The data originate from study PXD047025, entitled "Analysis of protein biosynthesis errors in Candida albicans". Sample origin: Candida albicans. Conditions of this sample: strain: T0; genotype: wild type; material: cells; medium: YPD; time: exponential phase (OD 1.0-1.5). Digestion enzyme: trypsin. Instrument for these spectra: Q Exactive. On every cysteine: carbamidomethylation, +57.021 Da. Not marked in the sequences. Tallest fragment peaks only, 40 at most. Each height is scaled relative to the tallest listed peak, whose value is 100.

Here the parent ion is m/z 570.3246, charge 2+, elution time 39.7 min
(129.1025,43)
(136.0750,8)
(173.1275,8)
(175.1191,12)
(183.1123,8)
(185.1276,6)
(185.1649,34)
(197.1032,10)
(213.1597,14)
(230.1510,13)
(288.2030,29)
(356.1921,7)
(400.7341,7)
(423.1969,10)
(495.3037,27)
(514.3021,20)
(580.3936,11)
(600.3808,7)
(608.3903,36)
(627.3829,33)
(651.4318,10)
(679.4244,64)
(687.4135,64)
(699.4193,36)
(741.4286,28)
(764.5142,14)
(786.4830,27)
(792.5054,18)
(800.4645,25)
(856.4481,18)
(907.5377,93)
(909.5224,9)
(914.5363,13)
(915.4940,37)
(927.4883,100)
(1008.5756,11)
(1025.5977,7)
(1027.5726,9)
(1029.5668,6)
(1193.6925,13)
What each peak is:
mz,ion
175.1191,y1 +R
288.2030,y2 +L
627.3829,y5 +PEL
741.4286,y6 +N
856.4481,y7 +D
927.4883,y8 +A
213.1597,b2 +LV
185.1649,a2
First choice: LVADNPELLR, probability 99%
Molecular formula: C50H86N14O16 | Error: +0.0 ppm | Explained intensity: 28%
Likely co-fragmented peptide: GRPLAIALDTKGPEIR (3+), giving b5 495.3037, y4 514.3021, b6 608.3903, b7 679.4244, y6 699.4193, b8 792.5054, y7 800.4645, b9 907.5377, y8 915.4940, b12 1193.6925